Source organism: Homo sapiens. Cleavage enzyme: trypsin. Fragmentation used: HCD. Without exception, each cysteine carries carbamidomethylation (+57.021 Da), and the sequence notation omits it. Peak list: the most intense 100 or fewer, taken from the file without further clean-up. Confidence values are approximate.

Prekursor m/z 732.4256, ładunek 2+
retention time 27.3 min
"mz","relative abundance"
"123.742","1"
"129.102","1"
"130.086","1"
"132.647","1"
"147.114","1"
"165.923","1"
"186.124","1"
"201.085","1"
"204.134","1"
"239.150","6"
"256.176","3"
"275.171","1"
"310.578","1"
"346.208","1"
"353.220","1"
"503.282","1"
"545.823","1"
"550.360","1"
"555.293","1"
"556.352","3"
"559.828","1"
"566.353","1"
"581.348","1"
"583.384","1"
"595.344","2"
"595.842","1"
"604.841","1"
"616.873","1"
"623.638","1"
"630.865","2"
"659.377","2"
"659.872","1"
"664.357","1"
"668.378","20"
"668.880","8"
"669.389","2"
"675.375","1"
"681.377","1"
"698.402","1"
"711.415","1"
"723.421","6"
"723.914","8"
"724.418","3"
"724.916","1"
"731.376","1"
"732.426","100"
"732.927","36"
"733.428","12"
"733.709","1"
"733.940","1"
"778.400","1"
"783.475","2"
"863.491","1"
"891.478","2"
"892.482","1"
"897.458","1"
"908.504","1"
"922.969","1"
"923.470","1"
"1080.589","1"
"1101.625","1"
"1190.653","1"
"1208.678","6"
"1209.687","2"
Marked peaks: 147.114 (y(1)+) | 204.134 (y(2)+) | 275.171 (y(3)+) | 346.208 (y(4)+) | 556.352 (y(6)+) | 783.475 (y(8)+) | 1208.678 (y(12)+) | 604.841 (y(12)++) | 256.176 (b(2)+) | 566.353 (b(5)+) | 681.377 (b(6)+) | 908.504 (b(8)+) | 503.282 (b(9)++) | 559.828 (b(10)++) | 595.344 (b(11)++) | 630.865 (b(12)++) | 659.377 (b(13)++) | 129.102 (y(1)-H2O+) | 130.086 (y(1)-NH3+) | 186.124 (y(2)-H2O+) | 1190.653 (y(12)-H2O+) | 239.150 (b(2)-NH3+) | 664.357 (b(6)-NH3+) | 778.400 (b(7)-NH3+) | 891.478 (b(8)-NH3+) | 1101.625 (b(10)-NH3+) | 723.421 (p-H2O++) | 723.914 (p-NH3++) | 732.426 (p++) | 353.220 (int. PLAA) | 595.842 (b(11)++ 13C) | 724.418 (p-NH3++ 13C) | 724.916 (p-NH3++ 13C2) | 732.927 (p++ 13C) | 733.428 (p++ 13C2) | 892.482 (b(8)-NH3+ 13C) | 1209.687 (y(12)+ 13C)
Best candidate: VRPGRDNIPLAAGK
Confidence: 99%
Next best: none
Modified residues: none | Intensity explained: 84% | Backbone bonds with an ion: 9 of 13 | Protein match: Phosphatidylinositol polyphosphate 5-phosphatase type IV (INPP5E, Q9NRR6) | Measured neutral mass: 1462.837 Da | Order not shown by the fragments: V1-R2, P3-R5, N7-I8